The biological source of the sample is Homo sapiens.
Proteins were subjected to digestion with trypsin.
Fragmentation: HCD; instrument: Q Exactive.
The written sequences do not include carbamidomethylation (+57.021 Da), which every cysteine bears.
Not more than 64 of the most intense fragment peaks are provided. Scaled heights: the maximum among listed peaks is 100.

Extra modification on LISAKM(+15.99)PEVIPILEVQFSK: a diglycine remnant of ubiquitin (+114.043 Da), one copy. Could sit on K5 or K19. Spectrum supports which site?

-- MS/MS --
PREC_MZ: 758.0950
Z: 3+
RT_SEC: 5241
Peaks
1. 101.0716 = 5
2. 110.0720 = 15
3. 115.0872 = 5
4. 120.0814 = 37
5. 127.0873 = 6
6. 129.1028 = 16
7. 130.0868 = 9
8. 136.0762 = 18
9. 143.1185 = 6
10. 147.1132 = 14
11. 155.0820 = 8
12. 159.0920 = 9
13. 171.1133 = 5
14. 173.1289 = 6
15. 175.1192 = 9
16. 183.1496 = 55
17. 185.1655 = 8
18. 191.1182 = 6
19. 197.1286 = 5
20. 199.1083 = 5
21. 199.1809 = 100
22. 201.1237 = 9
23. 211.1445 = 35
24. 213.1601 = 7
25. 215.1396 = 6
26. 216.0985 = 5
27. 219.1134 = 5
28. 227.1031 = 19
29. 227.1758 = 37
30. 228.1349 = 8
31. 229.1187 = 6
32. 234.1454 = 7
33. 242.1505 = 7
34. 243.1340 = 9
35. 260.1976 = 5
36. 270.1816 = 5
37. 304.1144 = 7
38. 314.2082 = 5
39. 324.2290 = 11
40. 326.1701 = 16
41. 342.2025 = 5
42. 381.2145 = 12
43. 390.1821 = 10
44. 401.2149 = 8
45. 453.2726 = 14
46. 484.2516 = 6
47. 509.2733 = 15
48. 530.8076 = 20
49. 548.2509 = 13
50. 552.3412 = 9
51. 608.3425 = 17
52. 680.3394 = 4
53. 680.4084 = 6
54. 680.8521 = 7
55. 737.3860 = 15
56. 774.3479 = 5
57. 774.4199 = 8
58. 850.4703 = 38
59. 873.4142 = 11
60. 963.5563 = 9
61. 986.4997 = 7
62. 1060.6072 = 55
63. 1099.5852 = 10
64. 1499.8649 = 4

K5 is the modified position, so the peptide reads LISAK(+114.04)M(+15.99)PEVIPILEVQFSK. y9++ at 530.8076, y7 at 850.4703 and y9 at 1060.6072: consistent with K5, not with K19.

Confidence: almost certain
Labelled peaks: imm. Q 101.0716; imm. F 120.0814; y1-H2O 129.1028; y1-NH3 130.0868; y1 147.1132; internal IS-CO 173.1289; internal IP-CO 183.1496; internal VI-CO 185.1655; internal PE-CO 199.1083; a2 199.1809; internal IS 201.1237; internal IP 211.1445; internal VI 213.1601; internal LE-CO 215.1396; internal PE 227.1031; b2 227.1758; internal VQ 228.1349; internal EV 229.1187; y2 234.1454; internal LE 243.1340; b3 314.2082; internal IPI 324.2290; internal PEV 326.1701; internal EVI 342.2025; y3 381.2145; internal K(+114.04)M(+15.99) 390.1821; internal SAK(+114.04) 401.2149; internal PILE 453.2726; y4 509.2733; y9++ 530.8076; internal SAK(+114.04)M(+15.99) 548.2509; internal PILEV 552.3412; y5 608.3425; y6 737.3860; b6 774.4199; y7 850.4703; y8 963.5563; y9 1060.6072; b9 1099.5852